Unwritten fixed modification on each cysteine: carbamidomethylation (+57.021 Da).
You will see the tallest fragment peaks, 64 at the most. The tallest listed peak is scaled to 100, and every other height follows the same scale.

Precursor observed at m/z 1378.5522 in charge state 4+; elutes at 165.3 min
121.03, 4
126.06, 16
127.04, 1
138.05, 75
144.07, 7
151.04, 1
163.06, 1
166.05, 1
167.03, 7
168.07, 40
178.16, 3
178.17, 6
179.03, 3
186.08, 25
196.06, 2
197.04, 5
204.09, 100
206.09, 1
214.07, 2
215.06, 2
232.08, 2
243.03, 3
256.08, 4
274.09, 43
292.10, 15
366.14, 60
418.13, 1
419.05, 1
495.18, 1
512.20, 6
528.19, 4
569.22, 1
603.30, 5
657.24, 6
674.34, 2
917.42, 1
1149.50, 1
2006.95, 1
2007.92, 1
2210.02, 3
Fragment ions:
138.05: HexNAc fragment
144.07: HexNAc fragment
168.07: HexNAc-2H2O
186.08: HexNAc-H2O
204.09: HexNAc
274.09: NeuAc-H2O
292.10: NeuAc
366.14: HexHexNAc
512.20: HexHexNAcFuc
528.19: Hex2HexNAc
603.30: y(5)
657.24: HexHexNAcNeuAc
674.34: y(6)
917.42: y(8)
1149.50: y(10)
2006.95: Y0
2210.02: Y1
Assignment: AVISMLNETMNEAPEETK carrying about 3502 Da of N-glycan of unsettled composition, taking the precursor as the M+2 isotope peak
Match confidence: 90%
Lower-ranked matches: none in contention
Measured neutral mass: 5510.180 Da

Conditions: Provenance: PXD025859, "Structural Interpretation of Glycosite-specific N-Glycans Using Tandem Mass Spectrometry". Sample conditions: organism: Mus musculus; material: brain; treatment: untreated; extract: C18 desalting, MAX then HILIC glycopeptide enrichment. The proteins had been digested by trypsin. Note that the data were acquired on Orbitrap Fusion Lumos with HCD fragmentation.